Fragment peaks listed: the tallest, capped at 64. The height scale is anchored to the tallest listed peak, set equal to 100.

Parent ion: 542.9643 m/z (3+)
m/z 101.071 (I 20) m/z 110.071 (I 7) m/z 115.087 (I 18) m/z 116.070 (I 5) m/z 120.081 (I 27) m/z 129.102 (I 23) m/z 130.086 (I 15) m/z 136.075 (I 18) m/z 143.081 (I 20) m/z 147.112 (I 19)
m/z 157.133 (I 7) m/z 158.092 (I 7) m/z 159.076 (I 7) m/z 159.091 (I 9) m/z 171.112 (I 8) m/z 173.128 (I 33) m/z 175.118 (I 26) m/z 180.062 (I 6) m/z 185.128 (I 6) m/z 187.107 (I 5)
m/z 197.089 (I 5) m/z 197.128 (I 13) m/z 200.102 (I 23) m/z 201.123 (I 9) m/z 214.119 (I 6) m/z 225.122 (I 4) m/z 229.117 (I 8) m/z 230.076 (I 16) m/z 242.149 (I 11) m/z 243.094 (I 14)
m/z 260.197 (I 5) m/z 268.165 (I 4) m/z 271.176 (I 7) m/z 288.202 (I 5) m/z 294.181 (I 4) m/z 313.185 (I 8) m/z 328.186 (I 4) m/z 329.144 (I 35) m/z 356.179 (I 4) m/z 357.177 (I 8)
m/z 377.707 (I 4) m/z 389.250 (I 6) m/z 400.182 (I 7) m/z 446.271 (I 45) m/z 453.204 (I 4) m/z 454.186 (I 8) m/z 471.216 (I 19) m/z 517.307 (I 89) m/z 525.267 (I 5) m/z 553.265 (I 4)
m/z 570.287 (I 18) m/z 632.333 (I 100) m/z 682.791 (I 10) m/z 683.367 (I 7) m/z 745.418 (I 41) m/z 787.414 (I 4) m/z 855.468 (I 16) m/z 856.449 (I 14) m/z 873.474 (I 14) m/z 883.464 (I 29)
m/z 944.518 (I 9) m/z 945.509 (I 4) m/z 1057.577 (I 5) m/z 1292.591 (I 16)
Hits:
1. AAVNDVLAQLDAGTLR: confident, 99%
Modifications: none; Molecular formula: C69H119N21O24; Theoretical neutral mass: 1625.8737 Da; Cleavages seen: 13 of 15; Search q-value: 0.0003; Order not fixed by the main ion series: N4-D5
Annotated peaks: {"y6": 632.333, "y5": 517.307, "y4": 446.271, "y7": 745.418, "internal VND": 329.144, "y1": 175.118, "internal AQ": 200.102, "immonium Q": 101.071, "b2": 143.081, "b5": 471.216, "a2": 115.087, "b6": 570.287, "internal ND": 230.076, "y8-H2O": 855.468, "y8": 873.474, "y8-NH3": 856.449, "b3": 242.149, "internal LD-CO": 201.123, "y9": 944.518, "internal QLD": 357.177, "internal LD": 229.117, "internal AV": 171.112, "internal LAQ": 313.185, "internal LA-CO": 157.133, "y1-NH3": 158.092, "y2-NH3": 271.176, "internal AVND": 400.182, "internal GT": 159.076, "b7": 683.367, "y3": 389.250, "internal VN": 214.119, "internal LA": 185.128, "y2": 288.202, "internal DVL": 328.186, "b5-H2O": 453.204, "b6-NH3": 553.265}

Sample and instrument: Cleaved with trypsin. Data acquired on Q Exactive. Where isotope peaks gave a fragment's charge, it was converted to its singly charged m/z.